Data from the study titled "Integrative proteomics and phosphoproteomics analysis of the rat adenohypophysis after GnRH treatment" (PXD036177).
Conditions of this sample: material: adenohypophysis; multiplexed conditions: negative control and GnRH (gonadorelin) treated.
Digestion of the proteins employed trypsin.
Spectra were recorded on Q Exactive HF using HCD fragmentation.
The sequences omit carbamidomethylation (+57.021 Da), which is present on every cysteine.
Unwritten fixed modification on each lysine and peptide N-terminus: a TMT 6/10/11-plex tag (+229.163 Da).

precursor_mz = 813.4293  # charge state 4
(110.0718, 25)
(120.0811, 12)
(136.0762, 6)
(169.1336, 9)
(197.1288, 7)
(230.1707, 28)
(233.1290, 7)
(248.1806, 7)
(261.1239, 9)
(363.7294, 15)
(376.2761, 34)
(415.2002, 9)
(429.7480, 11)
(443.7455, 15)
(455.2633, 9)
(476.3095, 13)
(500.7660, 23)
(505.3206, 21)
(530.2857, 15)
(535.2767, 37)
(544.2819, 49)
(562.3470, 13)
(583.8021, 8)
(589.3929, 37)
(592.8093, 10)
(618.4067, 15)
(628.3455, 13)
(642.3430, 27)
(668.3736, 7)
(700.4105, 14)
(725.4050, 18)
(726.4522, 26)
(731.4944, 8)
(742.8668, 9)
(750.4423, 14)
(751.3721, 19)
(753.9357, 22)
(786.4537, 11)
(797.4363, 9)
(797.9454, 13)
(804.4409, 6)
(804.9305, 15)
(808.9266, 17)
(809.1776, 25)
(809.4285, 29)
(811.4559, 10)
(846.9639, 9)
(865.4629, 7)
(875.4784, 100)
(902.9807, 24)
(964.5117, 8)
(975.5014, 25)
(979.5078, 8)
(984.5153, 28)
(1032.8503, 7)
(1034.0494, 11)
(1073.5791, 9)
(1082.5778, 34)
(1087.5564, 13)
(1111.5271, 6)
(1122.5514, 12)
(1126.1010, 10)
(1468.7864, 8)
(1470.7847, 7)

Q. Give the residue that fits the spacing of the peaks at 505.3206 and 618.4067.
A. The gap comes to 113.0861. The residue that fits is leucine or isoleucine (L/I), residue mass 113.0841.

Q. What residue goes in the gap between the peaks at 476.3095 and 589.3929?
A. Observed 113.0834, residue mass 113.0841, matched to leucine or isoleucine (L/I).

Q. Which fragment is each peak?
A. 376.2761 [y1 +K]; 505.3206 [y2 +E]; 618.4067 [y3 +L]; 731.4944 [y4 +L]; 753.9357 [y8++]; 811.4559 [y9++ +D]; 846.9639 [y10++ +A]; 875.4784 [y11++ +G]; 984.5153 [y12++ +W(+31.99)]; 1034.0494 [y13++ +V]; 1082.5778 [y14++ +P]; 1126.1010 [y15++ +S]; 476.3095 [b2 +FV]; 589.3929 [b3 +I]; 726.4522 [b4 +H]; 363.7294 [b4++]; 443.7455 [b5++ +C]; 500.7660 [b6++ +N]; 1087.5564 [b7 +S]; 544.2819 [b7++]; 592.8093 [b8++ +P]; 642.3430 [b9++ +V]; 751.3721 [b10++ +W(+31.99)]; 975.5014 [y12-H2O++]; 1073.5791 [y14-H2O++]; 535.2767 [b7-H2O++]; 583.8021 [b8-H2O++]; 742.8668 [b10-NH3++]; 1122.5514 [b15-H2O++]; 808.9266 [p-H2O++++]; 809.1776 [p-NH3++++]; 169.1336 [PV-CO internal]; 197.1288 [PV internal]; 415.2002 [PVW(+31.99) internal]; 110.0718 [imm H]; 120.0811 [imm F]; 230.1707 [intact tag]; 809.4285 [p-NH3++++ iso1]

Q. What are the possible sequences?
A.
- FVIHCNSPVW(+31.99)GADKCEELLEK - fairly confident, 90%